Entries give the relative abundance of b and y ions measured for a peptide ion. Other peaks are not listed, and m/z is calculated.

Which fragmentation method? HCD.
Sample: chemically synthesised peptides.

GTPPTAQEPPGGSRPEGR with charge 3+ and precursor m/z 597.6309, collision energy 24
159.076	11	b2
175.119	2	y1
181.095	1	y3(2+)
232.140	6	y2
256.129	3	b3
353.182	2	b4
454.230	2	b5
505.262	34	y10(2+)
525.267	7	b6
569.784	12	y11(2+)
633.813	22	y12(2+)
653.325	3	b7
669.331	12	y13(2+)
719.855	14	y14(2+)
768.382	100	y15(2+)
782.368	4	b8
816.908	59	y16(2+)
976.473	3	b10

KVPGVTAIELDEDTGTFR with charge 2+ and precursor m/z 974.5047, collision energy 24
175.119	2	y1
228.171	3	b2
322.187	1	y2
481.313	2	b5
581.304	7	y5
582.361	1	b6
653.398	2	b7
696.331	1	y6
766.482	3	b8
825.374	4	y7
860.923	100	y16(2+)
895.525	1	b9
910.457	8	y17(2+)
940.401	5	y8
1008.609	1	b10
1053.485	6	y9
1123.636	2	b11
1182.527	10	y10
1295.611	6	y11
1366.649	3	y12
1367.705	5	b13
1467.696	7	y13
1623.786	1	y15
1720.839	9	y16

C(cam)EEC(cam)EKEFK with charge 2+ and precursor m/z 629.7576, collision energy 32
147.113	88	y1
290.081	100	b2
294.181	83	y2
419.123	29	b3
840.392	41	y6
965.334	69	b7
969.435	59	y7

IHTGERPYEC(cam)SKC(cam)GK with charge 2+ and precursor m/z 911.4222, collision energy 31
251.150	99	b2
364.165	100	y3
729.843	30	b12(2+)
786.351	55	y13(2+)
809.859	79	b13(2+)
838.369	69	b14(2+)
854.880	66	y14(2+)
1083.522	40	b9
1128.481	55	y9
1330.584	34	b11
1458.679	80	b12
1571.694	61	y13

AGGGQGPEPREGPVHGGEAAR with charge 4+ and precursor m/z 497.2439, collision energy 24
129.066	18	b2
175.119	1	y1
186.087	6	b3
243.109	7	b4
349.172	7	y7(2+)
371.167	6	b5
444.897	24	y13(3+)
475.744	4	y10(2+)
476.232	6	b15(3+)
487.911	2	y14(3+)
503.257	3	y5
520.262	23	y15(3+)
539.269	98	y16(3+)
540.265	7	y11(2+)
560.279	10	y6
581.956	18	y17(3+)
600.963	24	y18(3+)
619.970	100	y19(3+)
638.977	92	y20(3+)
666.842	4	y13(2+)
697.338	3	y7
779.890	3	y15(2+)
808.400	6	y16(2+)

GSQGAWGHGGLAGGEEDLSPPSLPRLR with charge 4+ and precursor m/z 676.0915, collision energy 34
145.061	12	b2
175.119	13	y1
271.182	2	y4(2+)
273.119	4	b3
288.203	3	y2
312.531	3	y8(3+)
327.724	1	y5(2+)
330.141	5	b4
371.240	1	y6(2+)
401.178	3	b5
419.767	16	y7(2+)
468.293	100	y8(2+)
504.736	1	b11(2+)
511.809	62	y9(2+)
540.255	1	b12(2+)
541.357	5	y4
568.351	64	y10(2+)
587.257	1	b6
597.276	1	b14(2+)
625.864	36	y11(2+)
644.279	1	b7
654.441	1	y5
686.696	19	y20(3+)
690.386	28	y12(2+)
705.703	10	y21(3+)
741.473	2	y6
754.907	7	y13(2+)
767.729	9	y22(3+)
781.338	2	b8
783.418	12	y14(2+)
791.408	4	y23(3+)
810.416	26	y24(3+)
811.928	35	y15(2+)
838.526	9	y7
847.447	35	y16(2+)
895.381	3	b10
903.989	4	y17(2+)
932.500	11	y18(2+)
935.578	10	y8
961.010	33	y19(2+)
1008.465	4	b11
1022.611	3	y9
1029.540	6	y20(2+)
1058.051	8	y21(2+)
1079.502	3	b12
1135.695	1	y10
1151.090	1	y22(2+)
1193.545	2	b14
1322.587	1	b15

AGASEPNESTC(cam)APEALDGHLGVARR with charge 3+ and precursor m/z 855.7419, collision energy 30
129.066	4	b2
175.119	4	y1
200.103	7	b3
287.135	5	b4
416.178	5	b5
433.259	9	y8(2+)
547.315	1	y10(2+)
695.881	14	y13(2+)
731.400	6	y14(2+)
811.415	9	y15(2+)
861.939	11	y16(2+)
865.511	15	y8
905.455	25	y17(2+)
969.976	13	y18(2+)
1026.998	9	y19(2+)
1075.524	100	y20(2+)
1140.045	7	y21(2+)
1183.561	7	y22(2+)

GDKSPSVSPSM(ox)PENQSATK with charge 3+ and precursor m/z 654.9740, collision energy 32
147.113	7	y1
248.160	3	y2
319.198	4	y3
406.230	5	y4
437.717	33	y8(2+)
471.730	4	b10(2+)
511.235	8	y9(2+)
534.288	4	y5
603.277	15	y11(2+)
648.331	12	y6
671.336	5	b7
758.368	30	b8
777.374	7	y7
874.427	100	y8
942.453	6	b10
1021.462	4	y9
1089.488	6	b11
1108.494	4	y10

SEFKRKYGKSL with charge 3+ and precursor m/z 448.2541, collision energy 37
132.102	69	y1
217.082	78	b2
219.134	60	y2
347.229	12	y3
404.250	10	y4
426.259	12	y7(2+)
490.306	34	y8(2+)
562.814	78	b9(2+)
563.840	100	y9(2+)
567.314	8	y5
606.330	17	b10(2+)
628.362	15	y10(2+)
648.346	7	b5
776.441	19	b6
851.510	10	y7
939.505	10	b7
996.526	23	b8

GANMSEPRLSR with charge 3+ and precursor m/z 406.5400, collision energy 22
129.066	11	b2
175.119	1	y1
243.109	6	b3
314.698	18	y5(2+)
374.149	1	b4
375.235	1	y3
379.219	6	y6(2+)
422.735	47	y7(2+)
461.181	1	b5
488.256	35	y8(2+)
545.277	100	y9(2+)
580.796	1	y10(2+)
628.389	1	y5

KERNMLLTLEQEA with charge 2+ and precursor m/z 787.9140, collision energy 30
219.098	15	y2
347.156	42	y3
386.710	7	b6(2+)
414.246	9	b3
443.252	20	b7(2+)
476.199	10	y4
493.776	60	b8(2+)
528.289	9	b4
550.318	54	b9(2+)
589.283	8	y5
614.840	82	b10(2+)
659.329	17	b5
678.869	89	b11(2+)
690.330	11	y6
743.390	79	b12(2+)
772.413	55	b6
803.415	4	y7
885.497	100	b7
986.545	44	b8
1099.629	56	b9
1228.672	80	b10
1317.683	3	y11
1356.730	11	b11

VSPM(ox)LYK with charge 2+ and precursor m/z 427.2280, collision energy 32
147.113	21	y1
187.108	60	b2
285.651	1	y4(2+)
310.176	25	y2
334.178	95	y5(2+)
377.694	7	y6(2+)
423.260	32	y3
544.280	3	b5
570.296	24	y4
667.348	100	y5
754.380	33	y6

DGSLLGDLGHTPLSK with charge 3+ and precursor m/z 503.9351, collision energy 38
147.113	83	y1
173.056	41	b2
234.145	100	y2
260.088	56	b3
341.698	21	y6(2+)
347.229	18	y3
370.208	17	y7(2+)
373.172	10	b4
426.751	35	y8(2+)
444.282	75	y4
484.264	9	y9(2+)
486.256	9	b5
512.775	60	y10(2+)
545.329	30	y5
569.317	42	y11(2+)
682.388	12	y6
739.410	40	y7
852.494	16	y8
1024.542	22	y10

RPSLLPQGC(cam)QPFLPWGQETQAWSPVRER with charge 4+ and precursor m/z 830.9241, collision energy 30
175.119	5	y1
254.161	1	b2
280.169	1	y4(2+)
304.162	1	y2
332.711	2	b6(2+)
396.740	3	b7(2+)
425.251	4	b8(2+)
454.277	6	b4
460.263	2	y3
500.770	1	y8(2+)
505.266	3	b9(2+)
567.361	54	b5
569.295	5	b10(2+)
609.636	8	y15(3+)
615.323	2	y10(2+)
617.822	4	b11(2+)
647.331	2	y16(3+)
656.384	1	y5
664.414	1	b6
679.844	2	y11(2+)
691.356	6	b12(2+)
728.704	2	y18(3+)
743.416	1	y6
743.873	2	y12(2+)
747.898	2	b13(2+)
772.384	13	y13(2+)
792.473	13	b7
849.494	10	b8
865.424	10	y14(2+)
913.950	100	y15(2+)
918.778	1	y23(3+)
970.492	15	y16(2+)
1000.532	1	y8
1009.525	8	b9
1044.026	9	y17(2+)
1092.553	64	y18(2+)
1137.583	14	b10
1156.582	3	y19(2+)
1229.639	1	y10
1236.598	1	y20(2+)
1265.108	3	y21(2+)
1381.679	2	b24(2+)
1381.704	2	b12
1494.789	2	b13